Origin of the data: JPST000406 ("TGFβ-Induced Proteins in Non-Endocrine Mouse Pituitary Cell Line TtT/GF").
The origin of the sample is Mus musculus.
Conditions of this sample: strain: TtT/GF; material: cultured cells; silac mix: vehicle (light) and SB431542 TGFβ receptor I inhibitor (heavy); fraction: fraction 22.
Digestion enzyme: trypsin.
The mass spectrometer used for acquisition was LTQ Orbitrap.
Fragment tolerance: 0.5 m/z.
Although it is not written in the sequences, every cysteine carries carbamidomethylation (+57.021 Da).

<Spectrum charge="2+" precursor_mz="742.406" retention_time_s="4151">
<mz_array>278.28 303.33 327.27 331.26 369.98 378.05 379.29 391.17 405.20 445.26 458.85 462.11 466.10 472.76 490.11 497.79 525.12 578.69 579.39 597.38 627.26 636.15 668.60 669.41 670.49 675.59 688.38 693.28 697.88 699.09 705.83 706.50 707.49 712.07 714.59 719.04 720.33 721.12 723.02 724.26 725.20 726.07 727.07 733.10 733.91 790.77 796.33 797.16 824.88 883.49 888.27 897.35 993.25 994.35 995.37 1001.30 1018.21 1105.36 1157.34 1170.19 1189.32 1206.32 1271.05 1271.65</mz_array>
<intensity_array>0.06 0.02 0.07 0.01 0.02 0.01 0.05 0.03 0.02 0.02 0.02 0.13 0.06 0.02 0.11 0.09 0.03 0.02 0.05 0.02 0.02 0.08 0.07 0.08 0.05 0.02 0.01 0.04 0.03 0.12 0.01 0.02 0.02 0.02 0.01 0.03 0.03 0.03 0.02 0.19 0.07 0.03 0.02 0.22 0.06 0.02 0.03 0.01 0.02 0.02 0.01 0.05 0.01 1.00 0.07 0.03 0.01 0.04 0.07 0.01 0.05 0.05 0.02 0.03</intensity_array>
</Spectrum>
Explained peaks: 379.29 [y3 +TPR(+6)] | 466.10 [y4 +S] | 693.28 [y6 +NI] | 897.35 [y8 +GF] | 994.35 [y9 +P] | 497.79 [y9++] | 1157.34 [y10 +Y] | 1271.65 [y11 +N] | 636.15 [y11++] | 490.11 [b4] | 1105.36 [b10] | 1206.32 [b11 +T] | 1001.30 [b9-NH3] | 1189.32 [b11-NH3] | 462.11 [a4] | 733.10 [prec-H2O++] | 995.37 [y9 isotope]
Plausible peptides:
- LVNYPGFNISTPR(+6), 99%
Formula: C62[13C]6H104N18O19; Calculated mass: 1482.7926 Da; Matched intensity: 58%; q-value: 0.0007; Precursor neutral mass: 1482.797 Da; Order taken from the database: L1-V2, G6-F7, N8-I9, P12-R13